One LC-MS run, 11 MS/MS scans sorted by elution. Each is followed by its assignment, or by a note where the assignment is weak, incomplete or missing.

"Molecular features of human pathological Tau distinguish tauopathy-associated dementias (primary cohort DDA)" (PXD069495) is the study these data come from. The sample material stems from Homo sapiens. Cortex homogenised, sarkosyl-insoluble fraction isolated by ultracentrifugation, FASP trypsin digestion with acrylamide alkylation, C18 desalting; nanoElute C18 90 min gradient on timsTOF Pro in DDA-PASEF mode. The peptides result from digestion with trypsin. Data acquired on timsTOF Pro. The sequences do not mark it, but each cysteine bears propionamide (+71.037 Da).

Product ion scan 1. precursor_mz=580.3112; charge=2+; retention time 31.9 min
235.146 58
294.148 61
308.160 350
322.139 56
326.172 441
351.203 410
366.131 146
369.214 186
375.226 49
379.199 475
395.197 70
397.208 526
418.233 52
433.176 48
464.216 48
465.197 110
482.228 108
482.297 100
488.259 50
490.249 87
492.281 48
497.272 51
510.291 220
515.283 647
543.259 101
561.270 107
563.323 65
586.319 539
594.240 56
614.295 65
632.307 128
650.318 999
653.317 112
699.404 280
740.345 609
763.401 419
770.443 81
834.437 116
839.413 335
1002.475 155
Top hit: (pyro)-EITALAPSTM(ox)K - fair, 75%
Peak identities:
  294.15 y2
  308.16 b3-H2O
  326.17 b3
  369.21 a4
  379.20 b4-H2O
  395.20 y3
  397.21 b4
  418.23 y4-CH4SO
  433.18 internal PSTM(ox)
  464.22 y4-H2O
  465.20 y4-NH3
  482.23 y4
  482.30 a5
  492.28 b5-H2O
  510.29 b5
  515.28 y5-CH4SO
  561.27 y5-H2O
  563.32 b6-H2O
  586.32 y6-CH4SO
  632.31 y6-H2O
  650.32 y6
  699.40 y7-CH4SO
  763.40 y7
  770.44 y8-CH4SO
  834.44 y8

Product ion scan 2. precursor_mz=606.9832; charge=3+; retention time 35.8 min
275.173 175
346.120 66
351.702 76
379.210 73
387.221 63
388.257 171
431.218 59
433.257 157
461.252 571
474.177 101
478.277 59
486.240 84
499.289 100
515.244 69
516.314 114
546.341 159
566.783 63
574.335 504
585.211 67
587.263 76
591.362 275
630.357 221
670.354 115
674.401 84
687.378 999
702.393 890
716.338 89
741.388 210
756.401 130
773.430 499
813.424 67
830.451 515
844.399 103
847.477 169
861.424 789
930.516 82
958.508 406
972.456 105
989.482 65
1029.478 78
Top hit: (pyro)-EIVHIQAGQCGNQIGAK - speculative, 35% / (pyro)-EIVHLQAGQCGNQIGAK - speculative, 35%
Peak identities (top candidate):
  275.17 y3
  346.12 internal CGN
  351.70 b6 2+
  379.21 internal HIQ
  387.22 b7 2+
  388.26 y4
  431.22 y8 2+
  433.26 a4
  461.25 b4
  474.18 internal QCGN
  478.28 internal VHIQ
  499.29 y5-NH3
  515.24 y10-NH3 2+
  516.31 y5
  546.34 a5
  566.78 b10 2+
  574.34 b5
  630.36 y6
  670.35 y7-NH3
  674.40 a6
  687.38 y7
  702.39 b6
  716.34 b13 2+
  756.40 b7-NH3
  773.43 b7
  813.42 b8-NH3
  830.45 b8
  844.40 y8-NH3
  861.42 y8
  930.52 a9
  958.51 b9
  972.46 y9-NH3
  989.48 y9
  1029.48 y10-NH3

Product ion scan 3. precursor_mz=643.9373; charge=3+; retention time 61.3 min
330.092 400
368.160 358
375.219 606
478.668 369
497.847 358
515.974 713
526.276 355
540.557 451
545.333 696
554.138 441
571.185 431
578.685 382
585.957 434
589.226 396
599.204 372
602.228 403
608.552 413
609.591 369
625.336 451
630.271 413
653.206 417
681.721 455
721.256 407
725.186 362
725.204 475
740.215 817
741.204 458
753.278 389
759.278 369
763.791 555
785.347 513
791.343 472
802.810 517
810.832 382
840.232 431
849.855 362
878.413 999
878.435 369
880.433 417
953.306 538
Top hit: DVIVQDDDVDCTLVEK with an iron(III) ion in place of three protons (+52.911 Da); the site is not settled - tentative, 40%
Peak identities:
  375.22 y3
  849.86 y14-NH3 2+
  878.44 y7
  953.31 b8

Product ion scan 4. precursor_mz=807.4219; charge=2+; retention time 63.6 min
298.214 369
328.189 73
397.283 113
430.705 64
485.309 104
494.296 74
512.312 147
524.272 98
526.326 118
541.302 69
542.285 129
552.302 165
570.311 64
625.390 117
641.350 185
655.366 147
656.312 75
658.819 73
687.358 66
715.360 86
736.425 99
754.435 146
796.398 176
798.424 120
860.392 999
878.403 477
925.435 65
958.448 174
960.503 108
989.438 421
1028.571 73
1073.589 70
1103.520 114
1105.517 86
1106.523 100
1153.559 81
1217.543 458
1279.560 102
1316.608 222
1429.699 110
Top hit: AILVDLEPGT(-h2o)M(ox)DSVR - speculative, 10% / AILVDLEP(ox)GTMD(-h2o)SVR - speculative, 10% / AILVDLEPGTM(ox)DS(-h2o)VR - speculative, 10% / AILVDLEPGTM(ox)D(-h2o)SVR - speculative, 10%
Peak identities (top candidate):
  298.21 b3
  328.19 internal LVD
  397.28 b4
  430.71 y8 2+
  494.30 b5-H2O
  512.31 b5
  625.39 b6
  658.82 y12 2+
  715.36 y13 2+
  736.43 b7-H2O
  754.44 b7
  796.40 y8-CH4SO
  798.42 parent-H2O 2+
  860.39 y8
  925.44 y9-CH4SO
  989.44 y9
  1153.56 y11-CH4SO
  1217.54 y11
  1316.61 y12
  1429.70 y13

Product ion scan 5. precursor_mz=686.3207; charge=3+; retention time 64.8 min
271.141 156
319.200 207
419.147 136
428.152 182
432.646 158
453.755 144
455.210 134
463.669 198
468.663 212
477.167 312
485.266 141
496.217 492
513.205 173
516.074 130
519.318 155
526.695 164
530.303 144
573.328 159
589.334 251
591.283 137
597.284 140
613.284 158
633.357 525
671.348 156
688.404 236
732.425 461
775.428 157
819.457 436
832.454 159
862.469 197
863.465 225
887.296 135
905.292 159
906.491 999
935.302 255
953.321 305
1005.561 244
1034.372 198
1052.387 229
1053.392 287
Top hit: EQANAVSEAVVSSVNTVATK with an iron(III) ion in place of three protons (+52.911 Da); the site is not settled - tentative, 40%
Peak identities:
  319.20 y3
  453.76 y9 2+
  496.22 b5-H2O
  519.32 y5
  633.36 y6
  732.43 y7
  819.46 y8
  906.49 y9
  935.30 b9-H2O
  953.32 b9
  1005.56 y10
  1034.37 b10-H2O
  1052.39 b10
  1053.39 b10 isotope

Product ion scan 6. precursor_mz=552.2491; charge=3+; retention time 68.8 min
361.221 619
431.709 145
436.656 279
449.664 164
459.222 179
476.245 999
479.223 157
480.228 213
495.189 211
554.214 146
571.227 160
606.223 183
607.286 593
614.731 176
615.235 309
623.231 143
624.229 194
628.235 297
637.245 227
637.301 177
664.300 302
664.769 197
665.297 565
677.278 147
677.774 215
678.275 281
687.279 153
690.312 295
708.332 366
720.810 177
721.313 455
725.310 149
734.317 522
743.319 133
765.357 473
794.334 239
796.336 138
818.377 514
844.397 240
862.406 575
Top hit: AVLVDLEPGTMDSVR + an iron(III) ion in place of three protons (+52.911 Da) (site open) - good, 90%
Peak identities:
  361.22 y3
  431.71 y8 2+
  459.22 y4-NH3
  476.25 y4
  607.29 y5
  628.24 y11-NH3 2+
  664.30 b6
  677.28 y12-H2O 2+
  677.77 y12-NH3 2+
  678.28 y12-NH3 2+ isotope
  690.31 y6-H2O
  708.33 y6
  734.32 y13-NH3 2+
  765.36 y7
  844.40 y8-H2O
  862.41 y8

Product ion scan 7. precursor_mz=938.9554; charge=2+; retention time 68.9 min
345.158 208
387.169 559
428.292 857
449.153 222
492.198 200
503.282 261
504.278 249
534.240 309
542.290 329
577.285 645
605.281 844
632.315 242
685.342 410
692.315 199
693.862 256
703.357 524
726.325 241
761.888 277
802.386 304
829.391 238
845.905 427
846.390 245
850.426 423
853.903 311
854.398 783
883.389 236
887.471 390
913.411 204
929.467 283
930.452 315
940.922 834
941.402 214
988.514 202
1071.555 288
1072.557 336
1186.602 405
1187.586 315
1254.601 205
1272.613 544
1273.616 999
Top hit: AVCM(ox)LSNT(-h2o)TAIAEAWAR - good, 85%
Formula: C80H129N23O25S2; Cleavages seen: 11 of 16
Peak identities:
  345.16 b3
  387.17 internal EAW
  492.20 b4
  503.28 y4
  534.24 internal VCM(ox)L
  577.29 a5
  605.28 b5
  632.32 y5
  685.34 y6-H2O
  692.32 b6
  703.36 y6
  853.90 y15 2+
  887.47 y8
  930.45 parent-NH3 2+
  988.51 y9
  1071.56 y10
  1072.56 y10 isotope
  1254.60 y12-H2O
  1272.61 y12

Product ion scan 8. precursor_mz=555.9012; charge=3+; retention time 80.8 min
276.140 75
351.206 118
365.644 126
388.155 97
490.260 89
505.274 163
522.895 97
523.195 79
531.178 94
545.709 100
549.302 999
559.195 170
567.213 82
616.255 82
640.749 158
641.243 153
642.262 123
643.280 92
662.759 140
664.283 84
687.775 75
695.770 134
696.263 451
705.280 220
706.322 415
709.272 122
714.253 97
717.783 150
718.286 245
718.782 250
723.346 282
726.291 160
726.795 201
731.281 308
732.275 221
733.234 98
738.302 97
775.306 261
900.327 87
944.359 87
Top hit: TIQFVDWCPTGFK, carrying an iron(III) ion in place of three protons (+52.911 Da) at an undetermined site - tentative, 40%
Peak identities:
  351.21 y3
  490.26 b4
  549.30 y5
  706.32 y6-NH3
  717.78 y11-NH3 2+
  718.29 y11-NH3 2+ isotope
  718.78 y11-NH3 2+ 2nd isotope
  723.35 y6
  726.29 y11 2+
  726.80 y11 2+ isotope

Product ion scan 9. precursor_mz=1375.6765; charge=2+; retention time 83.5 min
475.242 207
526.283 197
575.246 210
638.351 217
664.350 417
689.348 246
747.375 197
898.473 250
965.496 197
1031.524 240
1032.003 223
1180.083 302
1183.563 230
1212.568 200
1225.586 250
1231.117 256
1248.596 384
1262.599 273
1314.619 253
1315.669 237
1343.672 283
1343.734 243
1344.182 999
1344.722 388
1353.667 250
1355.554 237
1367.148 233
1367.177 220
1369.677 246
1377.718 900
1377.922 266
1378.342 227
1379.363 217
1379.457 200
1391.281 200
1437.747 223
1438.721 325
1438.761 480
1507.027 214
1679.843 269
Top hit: none found

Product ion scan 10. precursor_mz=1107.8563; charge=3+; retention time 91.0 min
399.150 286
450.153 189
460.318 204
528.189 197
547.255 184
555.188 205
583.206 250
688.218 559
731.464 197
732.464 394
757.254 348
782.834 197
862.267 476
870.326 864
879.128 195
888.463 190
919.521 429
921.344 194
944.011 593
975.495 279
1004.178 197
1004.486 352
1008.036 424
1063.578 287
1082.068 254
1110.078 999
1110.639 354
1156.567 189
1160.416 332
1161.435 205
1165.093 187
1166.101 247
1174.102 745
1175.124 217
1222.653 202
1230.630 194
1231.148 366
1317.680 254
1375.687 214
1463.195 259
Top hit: EAES(-h2o)CDCLQGFQLTHSLGGGTGSGMGTLLISK - speculative, 10% / E(-h2o)AESCDCLQGFQLTHSLGGGTGSGMGTLLISK - speculative, 10% / EAE(-h2o)SCDCLQGFQLTHSLGGGTGSGMGTLLISK - speculative, 10%
Peak identities (top candidate):
  399.15 b4
  460.32 y4
  555.19 b5-H2O
  688.22 b6
  731.46 y7
  862.27 b7
  919.52 y9
  944.01 y20 2+
  1008.04 y21 2+
  1063.58 y11
  1110.08 y23 2+
  1160.42 b10
  1165.09 y24-H2O 2+
  1174.10 y24 2+
  1230.63 y25 2+
  1317.68 y26 2+

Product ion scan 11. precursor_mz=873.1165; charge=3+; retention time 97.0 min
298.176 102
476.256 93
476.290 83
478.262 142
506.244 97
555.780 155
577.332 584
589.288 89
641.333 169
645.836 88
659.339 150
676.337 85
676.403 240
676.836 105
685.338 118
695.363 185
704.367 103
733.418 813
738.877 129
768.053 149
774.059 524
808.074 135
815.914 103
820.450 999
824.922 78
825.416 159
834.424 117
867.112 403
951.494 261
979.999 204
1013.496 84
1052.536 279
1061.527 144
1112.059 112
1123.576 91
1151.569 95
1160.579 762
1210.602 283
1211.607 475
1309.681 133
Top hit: LT(-h2o)TPTYGDLNHLVSATMSGVTTSLR - tentative, 45% / LTT(-h2o)PTYGDLNHLVSATMSGVTTSLR - tentative, 45%
Peak identities (top candidate):
  298.18 b3
  476.26 y9 2+
  476.29 y4
  478.26 b5-H2O
  577.33 y5
  589.29 b11-H2O 2+
  641.33 b6-H2O
  645.84 b12-H2O 2+
  659.34 b6
  676.40 y6
  695.36 b13-H2O 2+
  704.37 b13 2+
  733.42 y7
  738.88 b14-H2O 2+
  774.06 y22 3+
  820.45 y8
  824.92 b16-H2O 2+
  825.42 b16-NH3 2+
  867.11 parent-H2O 3+
  951.49 y9
  980.00 y19 2+
  1052.54 y10
  1061.53 y20 2+
  1112.06 y21 2+
  1123.58 y11
  1151.57 y22-H2O 2+
  1160.58 y22 2+
  1210.60 y12
  1309.68 y13